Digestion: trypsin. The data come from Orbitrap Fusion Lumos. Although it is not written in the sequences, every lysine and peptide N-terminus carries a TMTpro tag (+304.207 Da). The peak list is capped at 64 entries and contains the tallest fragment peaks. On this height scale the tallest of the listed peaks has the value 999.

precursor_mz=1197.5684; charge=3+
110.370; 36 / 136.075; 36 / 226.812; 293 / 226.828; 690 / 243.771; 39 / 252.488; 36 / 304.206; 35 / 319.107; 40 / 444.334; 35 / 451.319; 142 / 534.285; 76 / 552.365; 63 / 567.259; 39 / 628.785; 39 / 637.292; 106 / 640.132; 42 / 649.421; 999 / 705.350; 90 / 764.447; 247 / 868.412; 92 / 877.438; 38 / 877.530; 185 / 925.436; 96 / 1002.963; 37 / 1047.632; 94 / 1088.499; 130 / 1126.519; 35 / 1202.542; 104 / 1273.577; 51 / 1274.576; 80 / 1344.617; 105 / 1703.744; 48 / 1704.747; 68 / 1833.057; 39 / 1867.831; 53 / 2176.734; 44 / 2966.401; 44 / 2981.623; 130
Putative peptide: GGDGNYGYNAATEEYGNMIDM[Oxidation]GILDPTK - tentative, 55%; GGDGNYGYNAATEEYGNM[Oxidation]IDMGILDPTK - tentative, 40%
Too few site-determining ions to place the modification firmly.
Measured neutral mass: 3589.683 Da
Peaks accounted for under the best match: 649.421 y3, 764.447 y4, 877.530 y5, 451.319 y1, 1088.499 b8, 1344.617 b11, 1202.542 b9, 925.436 b7, 1047.632 y7, 868.412 b6, 705.350 b5, 1274.576 b10 M+1, 534.285 b3, 1704.747 b14 M+1, 552.365 y2, 1273.577 b10, 1703.744 b14, 136.075 Y immonium